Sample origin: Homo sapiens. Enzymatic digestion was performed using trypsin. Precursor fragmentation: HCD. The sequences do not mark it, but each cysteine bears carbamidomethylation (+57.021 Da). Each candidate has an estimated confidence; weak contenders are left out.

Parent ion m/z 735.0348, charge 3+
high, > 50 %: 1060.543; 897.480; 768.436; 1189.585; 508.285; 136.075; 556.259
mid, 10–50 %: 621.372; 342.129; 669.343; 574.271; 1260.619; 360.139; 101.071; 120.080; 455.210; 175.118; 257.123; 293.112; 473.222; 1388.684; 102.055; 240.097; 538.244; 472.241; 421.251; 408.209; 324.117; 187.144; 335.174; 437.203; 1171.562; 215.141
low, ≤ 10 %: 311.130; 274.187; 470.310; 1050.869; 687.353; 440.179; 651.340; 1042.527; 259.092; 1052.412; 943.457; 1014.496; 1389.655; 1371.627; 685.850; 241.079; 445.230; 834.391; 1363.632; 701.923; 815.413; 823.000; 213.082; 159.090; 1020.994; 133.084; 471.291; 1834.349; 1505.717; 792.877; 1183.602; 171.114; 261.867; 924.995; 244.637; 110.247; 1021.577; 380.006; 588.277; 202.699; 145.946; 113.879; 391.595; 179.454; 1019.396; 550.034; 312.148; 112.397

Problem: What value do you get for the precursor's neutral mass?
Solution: Mass (neutral) 2202.083 Da, computed as (m/z − 1.00728) × 3.

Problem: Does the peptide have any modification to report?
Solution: Yes, the peptide is modified: acetylation on the N-terminus.

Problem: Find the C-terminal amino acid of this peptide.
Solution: R = arginine.

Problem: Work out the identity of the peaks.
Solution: y1+ at 175.118 | y2+ at 274.187 | y3+ at 421.251 | y4+ at 508.285 | y5+ at 621.372 | y6+ at 768.436 | y7+ at 897.480 | y8+ at 1060.543 | y9+ at 1189.585 | y10+ at 1260.619 | y11+ at 1388.684 | b2+ at 259.092 | b3+ at 360.139 | b4+ at 473.222 | b5+ at 574.271 | b6+ at 687.353 | b7+ at 815.413 | b9+ at 1014.496 | y8-H2O+ at 1042.527 | y9-H2O+ at 1171.562 | b2-H2O+ at 241.079 | b3-H2O+ at 342.129 | b4-H2O+ at 455.210 | b5-H2O+ at 556.259 | b6-H2O+ at 669.343 | a4+ at 445.230 | internal-QQ at 257.123 | internal-EY at 293.112 | internal-YEF at 440.179 | immonium Q at 101.071 | immonium E at 102.055 | immonium F at 120.080 | immonium Y at 136.075

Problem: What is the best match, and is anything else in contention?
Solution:
* (ac)-ESTITLQQAEYEFLSFVR - 99%

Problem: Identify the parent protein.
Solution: Oligoribonuclease, mitochondrial (REXO2, Q9Y3B8), residues 112 to 129.